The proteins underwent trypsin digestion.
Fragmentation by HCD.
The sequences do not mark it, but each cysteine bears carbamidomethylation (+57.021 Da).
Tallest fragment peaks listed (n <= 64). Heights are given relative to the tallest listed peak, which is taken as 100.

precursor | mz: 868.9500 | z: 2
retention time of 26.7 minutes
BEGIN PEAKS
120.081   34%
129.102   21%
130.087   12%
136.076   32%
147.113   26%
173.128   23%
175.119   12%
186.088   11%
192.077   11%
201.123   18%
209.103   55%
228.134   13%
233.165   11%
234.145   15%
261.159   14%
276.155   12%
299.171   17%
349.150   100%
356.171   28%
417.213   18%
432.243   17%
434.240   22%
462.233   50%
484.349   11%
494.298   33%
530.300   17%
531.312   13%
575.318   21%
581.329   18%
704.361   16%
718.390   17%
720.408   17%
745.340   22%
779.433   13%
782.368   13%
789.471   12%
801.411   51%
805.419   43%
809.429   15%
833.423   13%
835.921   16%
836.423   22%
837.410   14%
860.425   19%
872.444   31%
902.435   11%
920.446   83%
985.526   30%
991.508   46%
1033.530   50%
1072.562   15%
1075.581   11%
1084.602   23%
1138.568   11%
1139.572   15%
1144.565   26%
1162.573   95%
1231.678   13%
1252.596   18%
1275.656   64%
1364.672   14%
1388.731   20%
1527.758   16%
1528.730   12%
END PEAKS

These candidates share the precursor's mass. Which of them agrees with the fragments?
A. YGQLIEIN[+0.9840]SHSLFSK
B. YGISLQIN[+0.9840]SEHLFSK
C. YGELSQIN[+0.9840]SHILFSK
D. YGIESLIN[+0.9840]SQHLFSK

A.

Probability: 0.99
Fragment ions: 120.081 imm(F), 129.102 y1-H2O, 130.087 y1-NH3, 136.076 imm(Y), 147.113 y1, 173.128 internal SL-CO, 186.088 internal GQ, 201.123 internal SL, 233.165 internal LF-CO, 234.145 y2, 261.159 internal LF, 299.171 internal GQL, 349.150 b3, 434.240 a4, 462.233 b4, 494.298 y4, 575.318 b5, 581.329 y5, 704.361 b6, 718.390 y6, 805.419 y7, 860.425 precursor-NH3^2+, 902.435 y8-H2O, 920.446 y8, 1033.530 y9, 1144.565 y10-H2O, 1162.573 y10, 1275.656 y11, 1388.731 y12